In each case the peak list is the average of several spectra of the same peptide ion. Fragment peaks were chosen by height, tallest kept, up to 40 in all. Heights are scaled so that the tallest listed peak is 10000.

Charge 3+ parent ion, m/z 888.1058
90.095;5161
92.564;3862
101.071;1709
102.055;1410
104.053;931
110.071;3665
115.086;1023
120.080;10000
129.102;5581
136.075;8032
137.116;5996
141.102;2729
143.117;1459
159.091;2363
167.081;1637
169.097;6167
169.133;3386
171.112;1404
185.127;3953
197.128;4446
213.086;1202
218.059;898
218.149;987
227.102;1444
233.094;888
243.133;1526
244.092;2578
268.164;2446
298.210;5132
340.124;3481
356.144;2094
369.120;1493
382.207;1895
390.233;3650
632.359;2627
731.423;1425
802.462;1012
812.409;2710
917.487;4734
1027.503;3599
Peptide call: ENNFALPAVNCVGTDSIN[Deamidated]AVLETAAK (probable, 85%); alternatively something unlisted (unlikely, 15%)
Elemental formula: C114H184N30O41S
Bonds covered: 7 of 25
Source protein: Fructose-bisphosphate aldolase class 2 (fbaA, P0AB71)
Residues: 27-52
Organism: Escherichia coli
Stretches of unproven order: E1-N2, N3-I17, L21-E22, T23-A24, A25-K26
Assigned peaks:
  102.055 a1
  120.080 imm. F
  129.102 y1-18
  218.149 y2
  244.092 b2
  268.164 int. PAV
  340.124 b3-18
  382.207 int. PAVN
  390.233 y4
  632.359 y6
  731.423 y7
  802.462 y8
  917.487 y9

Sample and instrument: The sample material stems from Escherichia coli. The fragmentation method was HCD.